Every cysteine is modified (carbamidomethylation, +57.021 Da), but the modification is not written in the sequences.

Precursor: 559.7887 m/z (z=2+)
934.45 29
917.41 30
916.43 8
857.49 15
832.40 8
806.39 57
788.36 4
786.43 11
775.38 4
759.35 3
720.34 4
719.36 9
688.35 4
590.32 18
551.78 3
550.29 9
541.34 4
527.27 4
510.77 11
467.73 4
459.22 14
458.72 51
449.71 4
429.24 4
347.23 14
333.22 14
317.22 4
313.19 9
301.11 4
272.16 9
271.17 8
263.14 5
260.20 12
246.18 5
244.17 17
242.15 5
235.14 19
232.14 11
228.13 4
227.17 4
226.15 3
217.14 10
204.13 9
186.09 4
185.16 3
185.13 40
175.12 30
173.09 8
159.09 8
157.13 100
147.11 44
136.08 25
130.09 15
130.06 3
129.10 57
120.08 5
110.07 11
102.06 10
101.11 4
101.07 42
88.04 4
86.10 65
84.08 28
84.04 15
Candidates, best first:
- ALQSENESLK - confident
Modifications: none | Molecular formula: C46H79N13O19 | Share of listed intensity explained: 68% | Backbone bonds with an ion: 7 of 9 | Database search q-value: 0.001 | Measured neutral mass: 1117.563 Da | Residues whose order the peaks leave open: A1-L2, N6-E7
Marked peaks: imm. E-H2O = 84.04 | imm. K-NH3 = 84.08 | imm. L/I = 86.10 | imm. Q = 101.07 | imm. K = 101.11 | imm. E = 102.06 | y1-H2O+ = 129.10 | y1-NH3+ = 130.09 | y1+ = 147.11 | a2+ = 157.13 | b2+ = 185.13 | int. LQ = 242.15 | y2+ = 260.20 | b3+ = 313.19 | y3+ = 347.23 | y8-H2O++ = 458.72 | y8-NH3++ = 459.22 | y8++ = 467.73 | y5+ = 590.32 | y6+ = 719.36 | y7+ = 806.39 | y8-H2O+ = 916.43 | y8-NH3+ = 917.41 | y8+ = 934.45

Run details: Digestion: trypsin.